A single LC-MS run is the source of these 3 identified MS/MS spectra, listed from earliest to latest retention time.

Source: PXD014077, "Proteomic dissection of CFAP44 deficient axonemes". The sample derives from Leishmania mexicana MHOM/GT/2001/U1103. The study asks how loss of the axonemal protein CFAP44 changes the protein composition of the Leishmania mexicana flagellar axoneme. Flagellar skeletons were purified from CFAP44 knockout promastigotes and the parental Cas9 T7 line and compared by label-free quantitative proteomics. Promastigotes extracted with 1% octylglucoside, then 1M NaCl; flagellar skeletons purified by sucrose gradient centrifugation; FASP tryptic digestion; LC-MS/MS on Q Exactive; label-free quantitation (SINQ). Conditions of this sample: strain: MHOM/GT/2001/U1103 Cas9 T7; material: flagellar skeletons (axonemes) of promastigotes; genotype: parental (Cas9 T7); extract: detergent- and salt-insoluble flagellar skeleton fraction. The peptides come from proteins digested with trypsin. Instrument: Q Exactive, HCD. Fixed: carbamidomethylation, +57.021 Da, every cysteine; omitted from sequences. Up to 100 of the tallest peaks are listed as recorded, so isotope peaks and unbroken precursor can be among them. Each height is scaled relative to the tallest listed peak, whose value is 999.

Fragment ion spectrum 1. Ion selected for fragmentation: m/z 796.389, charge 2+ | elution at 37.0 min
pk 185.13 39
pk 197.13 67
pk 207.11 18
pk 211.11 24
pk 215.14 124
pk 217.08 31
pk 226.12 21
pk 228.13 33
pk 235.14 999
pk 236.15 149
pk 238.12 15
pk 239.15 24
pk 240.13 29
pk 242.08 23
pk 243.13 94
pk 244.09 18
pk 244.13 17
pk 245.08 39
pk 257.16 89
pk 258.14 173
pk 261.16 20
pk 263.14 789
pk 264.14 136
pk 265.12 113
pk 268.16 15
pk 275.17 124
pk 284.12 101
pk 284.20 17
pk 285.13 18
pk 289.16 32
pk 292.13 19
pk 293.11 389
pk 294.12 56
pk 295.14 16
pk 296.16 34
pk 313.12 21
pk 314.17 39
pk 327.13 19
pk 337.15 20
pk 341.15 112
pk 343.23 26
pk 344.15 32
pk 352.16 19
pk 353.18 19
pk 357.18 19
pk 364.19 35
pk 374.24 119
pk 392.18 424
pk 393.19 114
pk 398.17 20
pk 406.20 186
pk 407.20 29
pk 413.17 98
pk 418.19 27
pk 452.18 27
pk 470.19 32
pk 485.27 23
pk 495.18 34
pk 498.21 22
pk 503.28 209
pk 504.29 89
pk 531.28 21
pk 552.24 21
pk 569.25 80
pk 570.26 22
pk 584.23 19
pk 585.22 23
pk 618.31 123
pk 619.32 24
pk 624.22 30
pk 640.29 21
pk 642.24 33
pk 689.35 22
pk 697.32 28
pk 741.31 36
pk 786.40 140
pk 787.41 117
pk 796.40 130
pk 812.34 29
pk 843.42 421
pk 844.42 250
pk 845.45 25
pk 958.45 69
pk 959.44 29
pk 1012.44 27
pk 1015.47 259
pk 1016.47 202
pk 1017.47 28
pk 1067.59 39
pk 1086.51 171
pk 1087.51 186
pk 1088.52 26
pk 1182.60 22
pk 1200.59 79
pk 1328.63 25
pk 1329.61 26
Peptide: VYELAGDGPADEVQK picked at isotope +1
Match confidence: near certain
Organism: Leishmania mexicana
Neutral mass: 1590.763 Da (M+1 peak)
Peak annotations:
275.17: y2 +QK
374.24: y3 +V
503.28: y4 +E
618.31: y5 +D
689.35: y6 +A
786.40: y7 +P
843.42: y8 +G
958.45: y9 +D
1015.47: y10 +G
1086.51: y11 +A
1328.63: y13 +EL
263.14: b2 +VY
392.18: b3 +E
257.16: y2-H2O
258.14: y2-NH3
485.27: y4-H2O
235.14: a2
364.19: a3
185.13: LA internal
215.14: EL-CO internal
217.08: DE-CO internal
226.12: GPA internal
228.13: VQ internal
243.13: EL internal
244.09: AGD internal
245.08: DE internal
265.12: YE-CO internal
284.12: PAD internal
293.11: YE internal
296.16: ELA-H2O internal
314.17: ELA internal
327.13: GDGP internal
341.15: DGPA internal
344.15: DEV internal
357.18: EVQ internal
406.20: YEL internal
413.17: PADE internal
640.29: PADEVQ internal
236.15: a2 M+1
264.14: b2 M+1
285.13: PAD internal M+1
294.12: YE internal M+1
393.19: b3 M+1
407.20: YEL internal M+1
504.29: y4 M+1
619.32: y5 M+1
844.42: y8 M+1
1016.47: y10 M+1
1017.47: y10 M+2
1087.51: y11 M+1
1088.52: y11 M+2

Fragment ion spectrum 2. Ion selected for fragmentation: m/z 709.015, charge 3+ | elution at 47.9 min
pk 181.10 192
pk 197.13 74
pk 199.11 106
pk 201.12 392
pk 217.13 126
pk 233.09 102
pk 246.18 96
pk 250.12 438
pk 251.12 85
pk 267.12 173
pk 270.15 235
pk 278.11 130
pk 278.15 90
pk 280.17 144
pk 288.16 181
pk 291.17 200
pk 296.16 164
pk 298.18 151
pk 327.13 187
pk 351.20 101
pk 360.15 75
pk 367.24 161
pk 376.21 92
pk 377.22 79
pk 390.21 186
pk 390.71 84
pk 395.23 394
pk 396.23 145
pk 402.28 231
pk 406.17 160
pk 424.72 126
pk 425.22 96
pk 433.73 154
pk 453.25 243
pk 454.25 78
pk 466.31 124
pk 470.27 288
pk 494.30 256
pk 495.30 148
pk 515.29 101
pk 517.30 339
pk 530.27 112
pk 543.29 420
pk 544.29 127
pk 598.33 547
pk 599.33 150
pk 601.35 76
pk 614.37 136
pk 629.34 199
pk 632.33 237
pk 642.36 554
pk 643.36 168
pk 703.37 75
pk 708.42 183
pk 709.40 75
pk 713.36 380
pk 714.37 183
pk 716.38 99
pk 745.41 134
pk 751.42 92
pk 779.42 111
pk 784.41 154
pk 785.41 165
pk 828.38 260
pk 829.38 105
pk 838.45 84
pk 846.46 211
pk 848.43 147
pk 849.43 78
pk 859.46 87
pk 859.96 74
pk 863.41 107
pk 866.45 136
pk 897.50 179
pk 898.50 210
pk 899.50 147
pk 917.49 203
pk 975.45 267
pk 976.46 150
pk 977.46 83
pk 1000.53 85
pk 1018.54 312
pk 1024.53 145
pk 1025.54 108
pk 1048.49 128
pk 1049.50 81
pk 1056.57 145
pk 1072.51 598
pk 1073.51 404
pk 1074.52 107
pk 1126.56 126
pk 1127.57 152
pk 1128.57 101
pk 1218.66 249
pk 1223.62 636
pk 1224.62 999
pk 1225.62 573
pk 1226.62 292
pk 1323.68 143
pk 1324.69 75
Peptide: SRGIEVHSWPFDDGAPPTR picked at isotope +1
Match confidence: near certain
Organism: Leishmania mexicana
Neutral mass: 2124.023 Da (M+1 peak)
Peak annotations:
470.27: y4
598.33: y6 +GA
713.36: y7 +D
828.38: y8 +D
975.45: y9 +F
1072.51: y10 +P
543.29: b5
642.36: b6 +V
779.42: b7 +H
390.21: b7++
866.45: b8 +S
433.73: b8++
453.25: y4-NH3
848.43: b8-H2O
424.72: b8-H2O++
515.29: a5
614.37: a6
751.42: a7
838.45: a8
278.15: PPT-H2O internal
296.16: PPT internal
360.15: PFD internal
390.71: b7++ M+1
425.22: b8-H2O++ M+1
454.25: y4-NH3 M+1
544.29: b5 M+1
599.33: y6 M+1
643.36: b6 M+1
714.37: y7 M+1
849.43: b8-H2O M+1
976.46: y9 M+1
977.46: y9 M+2
1073.51: y10 M+1
1074.52: y10 M+2

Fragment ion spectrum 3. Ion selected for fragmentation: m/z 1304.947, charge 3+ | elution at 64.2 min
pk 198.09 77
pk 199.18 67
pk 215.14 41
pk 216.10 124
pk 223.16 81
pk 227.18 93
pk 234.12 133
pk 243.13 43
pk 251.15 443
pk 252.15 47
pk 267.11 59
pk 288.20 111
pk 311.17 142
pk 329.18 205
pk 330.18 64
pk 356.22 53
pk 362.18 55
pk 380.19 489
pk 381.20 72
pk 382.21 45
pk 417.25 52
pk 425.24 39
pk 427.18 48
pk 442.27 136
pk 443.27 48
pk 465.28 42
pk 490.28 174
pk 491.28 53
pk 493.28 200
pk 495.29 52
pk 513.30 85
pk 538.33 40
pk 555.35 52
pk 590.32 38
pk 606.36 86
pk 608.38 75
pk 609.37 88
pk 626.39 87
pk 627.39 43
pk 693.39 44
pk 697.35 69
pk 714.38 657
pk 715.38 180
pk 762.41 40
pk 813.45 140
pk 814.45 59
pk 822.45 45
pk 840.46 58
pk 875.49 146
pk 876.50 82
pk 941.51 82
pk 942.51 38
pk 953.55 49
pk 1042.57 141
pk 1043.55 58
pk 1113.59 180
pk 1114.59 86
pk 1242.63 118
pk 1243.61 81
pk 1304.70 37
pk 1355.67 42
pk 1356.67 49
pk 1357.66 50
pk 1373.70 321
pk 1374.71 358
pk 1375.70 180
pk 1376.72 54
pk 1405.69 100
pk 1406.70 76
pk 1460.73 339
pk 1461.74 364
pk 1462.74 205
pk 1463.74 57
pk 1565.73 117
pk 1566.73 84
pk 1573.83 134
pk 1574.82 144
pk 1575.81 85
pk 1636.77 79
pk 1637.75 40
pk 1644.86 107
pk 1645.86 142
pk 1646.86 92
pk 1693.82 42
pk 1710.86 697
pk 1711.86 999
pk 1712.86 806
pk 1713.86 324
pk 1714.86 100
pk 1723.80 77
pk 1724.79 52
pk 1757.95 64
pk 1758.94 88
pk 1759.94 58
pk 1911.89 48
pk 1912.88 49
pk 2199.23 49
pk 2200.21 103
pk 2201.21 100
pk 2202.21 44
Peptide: LHEILSFIQTHSFTCGESTSACYEATQVPAEELR picked at isotope +1
Match confidence: very likely
Organism: Leishmania mexicana
Neutral mass: 3911.819 Da (M+1 peak)
Peak annotations:
288.20: y2 +LR
417.25: y3 +E
714.38: y6 +PAE
813.45: y7 +V
941.51: y8 +Q
1113.59: y10 +AT
1242.63: y11 +E
1405.69: y12 +Y
1565.73: y13 +C
1636.77: y14 +A
1723.80: y15 +S
1911.89: y17 +ST
251.15: b2 +LH
380.19: b3 +E
493.28: b4 +I
606.36: b5 +L
693.39: b6 +S
840.46: b7 +F
953.55: b8 +I
697.35: y6-NH3
362.18: b3-H2O
822.45: b7-H2O
223.16: a2
465.28: a4
311.17: TQV-H2O internal
329.18: TQV internal
356.22: EIL internal
427.18: PAEE internal
252.15: b2 M+1
330.18: TQV internal M+1
381.20: b3 M+1
715.38: y6 M+1
814.45: y7 M+1
942.51: y8 M+1
1114.59: y10 M+1
1406.70: y12 M+1
1566.73: y13 M+1
1724.79: y15 M+1